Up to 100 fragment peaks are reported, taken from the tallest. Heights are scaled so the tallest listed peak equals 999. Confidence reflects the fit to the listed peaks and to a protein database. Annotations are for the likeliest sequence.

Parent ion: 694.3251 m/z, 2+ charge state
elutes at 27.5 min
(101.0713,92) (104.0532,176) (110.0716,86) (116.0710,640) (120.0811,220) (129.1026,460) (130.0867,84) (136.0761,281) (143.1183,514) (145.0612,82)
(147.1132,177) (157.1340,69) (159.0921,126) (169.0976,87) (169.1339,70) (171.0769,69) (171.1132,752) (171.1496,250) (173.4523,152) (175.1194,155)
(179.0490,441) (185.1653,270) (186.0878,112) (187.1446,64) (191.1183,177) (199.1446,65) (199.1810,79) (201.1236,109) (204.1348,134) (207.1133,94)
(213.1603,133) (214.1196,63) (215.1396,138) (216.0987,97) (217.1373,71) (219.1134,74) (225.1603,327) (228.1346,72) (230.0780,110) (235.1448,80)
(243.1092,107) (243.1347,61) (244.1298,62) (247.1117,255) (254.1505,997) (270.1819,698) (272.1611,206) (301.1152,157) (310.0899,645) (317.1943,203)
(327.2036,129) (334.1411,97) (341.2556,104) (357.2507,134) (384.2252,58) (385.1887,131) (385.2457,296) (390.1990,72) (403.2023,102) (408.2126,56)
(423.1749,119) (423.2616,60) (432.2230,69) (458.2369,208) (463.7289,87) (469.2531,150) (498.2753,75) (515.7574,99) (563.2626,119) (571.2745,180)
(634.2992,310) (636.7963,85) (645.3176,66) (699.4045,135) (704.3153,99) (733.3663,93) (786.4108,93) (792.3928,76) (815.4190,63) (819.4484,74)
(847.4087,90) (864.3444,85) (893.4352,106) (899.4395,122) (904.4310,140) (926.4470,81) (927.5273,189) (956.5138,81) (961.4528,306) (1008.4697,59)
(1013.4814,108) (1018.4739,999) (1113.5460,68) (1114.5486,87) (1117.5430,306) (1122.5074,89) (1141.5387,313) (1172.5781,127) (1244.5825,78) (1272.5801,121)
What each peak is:
116.0710 y1+ +P
247.1117 y2+ +M
145.0612 b2+ +SG
216.0987 b3+ +A
469.2531 b5+ +PR
899.4395 b9+
1013.4814 b11+ +GG
1141.5387 b12+ +Q
571.2745 b12++
1272.5801 b13+ +M
636.7963 b13++
1113.5460 a12+
1244.5825 a13+
101.0713 imm(Q)
104.0532 imm(M)
120.0811 imm(F)
1114.5486 a12+ isotope
Match: SGAPRPGFEGGQMP (leaning, 80%); else none of these (doubtful, 20%)
Measured neutral mass: 1386.636 Da

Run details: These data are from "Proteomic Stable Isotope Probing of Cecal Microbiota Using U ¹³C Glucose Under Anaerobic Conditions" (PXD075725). The sample: organism: mouse cecal microbiota; treatment: 100% U-13C glucose labelling; medium: deoxygenated M9 medium with 0.3 g/L sodium thioglycolate; setting: anaerobic incubation. Proteins were cut into peptides with trypsin. The peptide ions were fragmented by HCD; the mass spectrometer was Orbitrap Fusion Lumos.